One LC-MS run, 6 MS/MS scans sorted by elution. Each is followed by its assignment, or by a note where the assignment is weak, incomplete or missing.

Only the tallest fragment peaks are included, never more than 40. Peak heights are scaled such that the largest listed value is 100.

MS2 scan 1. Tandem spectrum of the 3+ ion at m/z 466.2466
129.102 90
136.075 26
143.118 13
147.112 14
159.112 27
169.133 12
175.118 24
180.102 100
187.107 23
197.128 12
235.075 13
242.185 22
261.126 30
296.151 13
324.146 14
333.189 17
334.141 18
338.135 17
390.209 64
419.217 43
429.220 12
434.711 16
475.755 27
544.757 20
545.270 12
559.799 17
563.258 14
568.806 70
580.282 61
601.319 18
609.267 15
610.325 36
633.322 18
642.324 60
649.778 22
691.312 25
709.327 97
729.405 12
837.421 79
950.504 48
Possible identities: {"IM[Oxidation]SVIKEW[Trp->Kynurenin]GTGR": 0.90}
Precursor error: -0.0 ppm | Explained intensity: 67% | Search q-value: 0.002
Marked peaks:
* 175.118 = y1
* 333.189 = y3
* 390.209 = y4
* 580.282 = y5
* 709.327 = y6
* 837.421 = y7
* 419.217 = y7^2
* 950.504 = y8
* 475.755 = y8^2
* 568.806 = y10^2
* 642.324 = y11^2
* 261.126 = b2
* 563.258 = y5-NH3
* 691.312 = y6-H2O
* 559.799 = y10-H2O^2
* 610.325 = y11-CH4SO^2
* 633.322 = y11-H2O^2
* 197.128 = b2-CH4SO
* 429.220 = b4-H2O
* 159.112 = internal SV-CO
* 187.107 = internal SV
* 235.075 = internal M[Oxidation]S
* 242.185 = internal IK
* 334.141 = internal M[Oxidation]SV

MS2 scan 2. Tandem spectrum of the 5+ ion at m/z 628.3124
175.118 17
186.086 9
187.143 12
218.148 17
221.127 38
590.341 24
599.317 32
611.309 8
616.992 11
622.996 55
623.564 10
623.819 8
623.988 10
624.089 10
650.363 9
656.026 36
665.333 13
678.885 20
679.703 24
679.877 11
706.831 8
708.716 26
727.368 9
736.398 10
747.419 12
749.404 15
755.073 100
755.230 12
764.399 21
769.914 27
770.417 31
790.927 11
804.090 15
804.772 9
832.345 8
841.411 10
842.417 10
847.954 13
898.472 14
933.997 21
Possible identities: {"ANFEDTATYSAVATNSHGQVSTNAAVVVRR with an M+1 precursor": 0.85}
Explained intensity: 41% | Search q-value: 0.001
Marked peaks:
* 175.118 = y1
* 650.363 = y12^2
* 678.885 = y13^2
* 747.419 = y14^2
* 790.927 = y15^2
* 847.954 = y16^2
* 898.472 = y17^2
* 599.317 = y17^3
* 933.997 = y18^2
* 622.996 = y18^3
* 656.026 = y19^3
* 679.703 = y20^3
* 708.716 = y21^3
* 186.086 = b2
* 832.345 = b8-H2O

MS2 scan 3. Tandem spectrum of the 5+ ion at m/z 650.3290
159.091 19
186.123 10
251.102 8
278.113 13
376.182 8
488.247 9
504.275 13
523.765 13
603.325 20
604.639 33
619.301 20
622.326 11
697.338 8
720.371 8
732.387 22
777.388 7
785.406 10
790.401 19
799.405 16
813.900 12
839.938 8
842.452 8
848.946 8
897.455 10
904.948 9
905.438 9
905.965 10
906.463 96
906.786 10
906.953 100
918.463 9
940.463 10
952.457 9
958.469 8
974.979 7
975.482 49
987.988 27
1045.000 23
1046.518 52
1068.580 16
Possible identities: {"GKVEAHFSLVHYAGTVDYNIAGWLDK[GG]N[Deamidated]K": 0.85}
Precursor error: -0.4 ppm | Explained intensity: 74%
Marked peaks:
* 504.275 = y3
* 619.301 = y4
* 732.387 = y5
* 918.463 = y6
* 975.482 = y7
* 488.247 = y7^2
* 1046.518 = y8
* 523.765 = y8^2
* 904.948 = y15^2
* 940.463 = y16^2
* 186.123 = b2
* 622.326 = b6
* 1068.580 = b10
* 603.325 = b11^2
* 720.371 = b13^2
* 799.405 = b15^2
* 848.946 = b16^2
* 906.463 = b17^2
* 604.639 = b17^3
* 987.988 = b18^2
* 1045.000 = b19^2
* 777.388 = b22^3
* 958.469 = y7-NH3
* 790.401 = b15-H2O^2
* 839.938 = b16-H2O^2
* 897.455 = b17-H2O^2
* 278.113 = internal YN
* 159.091 = Imm-W

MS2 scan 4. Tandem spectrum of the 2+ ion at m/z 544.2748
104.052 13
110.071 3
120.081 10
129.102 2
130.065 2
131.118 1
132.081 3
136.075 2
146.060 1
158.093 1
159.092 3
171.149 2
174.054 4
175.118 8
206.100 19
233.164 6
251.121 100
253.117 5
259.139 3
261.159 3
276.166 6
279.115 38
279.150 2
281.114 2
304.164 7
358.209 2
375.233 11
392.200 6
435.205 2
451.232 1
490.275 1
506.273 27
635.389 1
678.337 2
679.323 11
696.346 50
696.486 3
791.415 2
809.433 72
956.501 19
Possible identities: {"MFLW[Trp->Kynurenin]MVTR": 0.90}
Precursor error: -0.4 ppm | Explained intensity: 88% | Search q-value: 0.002
Marked peaks:
* 175.118 = y1
* 276.166 = y2
* 375.233 = y3
* 506.273 = y4
* 696.346 = y5
* 809.433 = y6
* 956.501 = y7
* 279.115 = b2
* 392.200 = b3
* 158.093 = y1-NH3
* 259.139 = y2-NH3
* 358.209 = y3-NH3
* 678.337 = y5-H2O
* 679.323 = y5-NH3
* 791.415 = y6-H2O
* 251.121 = a2
* 233.164 = internal FL-CO
* 261.159 = internal FL
* 304.164 = internal LW[Trp->Kynurenin]
* 435.205 = internal LW[Trp->Kynurenin]M
* 451.232 = internal FLW[Trp->Kynurenin]
* 104.052 = Imm-M
* 120.081 = Imm-F
* 159.092 = Imm-W

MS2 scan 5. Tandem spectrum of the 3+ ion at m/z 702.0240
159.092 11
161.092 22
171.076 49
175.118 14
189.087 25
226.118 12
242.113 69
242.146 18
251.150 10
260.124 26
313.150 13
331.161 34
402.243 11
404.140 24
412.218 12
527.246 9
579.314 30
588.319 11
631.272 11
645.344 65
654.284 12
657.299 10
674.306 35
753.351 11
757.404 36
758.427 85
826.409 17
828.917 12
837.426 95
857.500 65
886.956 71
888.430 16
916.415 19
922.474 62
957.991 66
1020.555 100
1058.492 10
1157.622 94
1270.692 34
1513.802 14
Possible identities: {"STAAVC[Carbamidomethyl]GWLHYVIGWNLR with an M+1 precursor": 0.99}
Explained intensity: 87% | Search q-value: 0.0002
Marked peaks:
* 175.118 = y1
* 402.243 = y3
* 588.319 = y4
* 645.344 = y5
* 758.427 = y6
* 857.500 = y7
* 1020.555 = y8
* 1157.622 = y9
* 579.314 = y9^2
* 1270.692 = y10
* 1513.802 = y12
* 757.404 = y12^2
* 837.426 = y13^2
* 886.956 = y14^2
* 922.474 = y15^2
* 957.991 = y16^2
* 189.087 = b2
* 260.124 = b3
* 331.161 = b4
* 828.917 = y13-NH3^2
* 171.076 = b2-H2O
* 242.113 = b3-H2O
* 313.150 = b4-H2O
* 412.218 = b5-H2O
* 161.092 = a2
* 251.150 = internal LH
* 404.140 = internal C[Carbamidomethyl]GW
* 159.092 = Imm-W

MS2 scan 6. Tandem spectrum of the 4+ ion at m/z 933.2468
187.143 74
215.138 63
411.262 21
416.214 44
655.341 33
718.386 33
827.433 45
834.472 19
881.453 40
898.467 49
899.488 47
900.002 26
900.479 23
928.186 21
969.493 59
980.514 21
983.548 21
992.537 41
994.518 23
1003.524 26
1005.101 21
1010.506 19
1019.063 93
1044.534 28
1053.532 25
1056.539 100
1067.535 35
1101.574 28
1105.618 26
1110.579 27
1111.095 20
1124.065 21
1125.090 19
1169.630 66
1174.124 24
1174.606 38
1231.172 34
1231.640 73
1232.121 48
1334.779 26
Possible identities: {"TLLTIENANRN[Deamidated]DSGKYTLTIQNVLSAASM[Oxidation]TFVVK": 0.25, "TLLTIEN[Deamidated]ANRNDSGKYTLTIQNVLSAASM[Oxidation]TFVVK": 0.25, "TLLTIENAN[Deamidated]RNDSGKYTLTIQNVLSAASM[Oxidation]TFVVK": 0.25, "TLLTIENANRNDSGKYTLTIQNVLSAASM[Oxidation]TFVVK with an M+1 precursor": 0.10}
Marked peaks (best match):
* 827.433 = y7
* 898.467 = y8
* 969.493 = y9
* 1056.539 = y10
* 1169.630 = y11
* 215.138 = b2
* 1003.524 = b18^2
* 1110.579 = b20^2
* 1174.606 = b21^2
* 1231.640 = b22^2
* 834.472 = y8-CH4SO
* 881.453 = y8-NH3
* 992.537 = y10-CH4SO
* 1105.618 = y11-CH4SO
* 411.262 = b4-H2O
* 994.518 = b18-H2O^2
* 1101.574 = b20-H2O^2
* 187.143 = a2

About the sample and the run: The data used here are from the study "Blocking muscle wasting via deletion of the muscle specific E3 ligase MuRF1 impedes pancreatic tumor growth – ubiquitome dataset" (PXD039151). Sample organism: Mus musculus. Sample conditions: material: tibialis anterior muscle (pooled); extract: diGly (K-ε-GG) ubiquitin remnant peptide enrichment. Digestion: trypsin. Tandem mass spectra were obtained on Orbitrap Fusion Lumos by means of HCD fragmentation.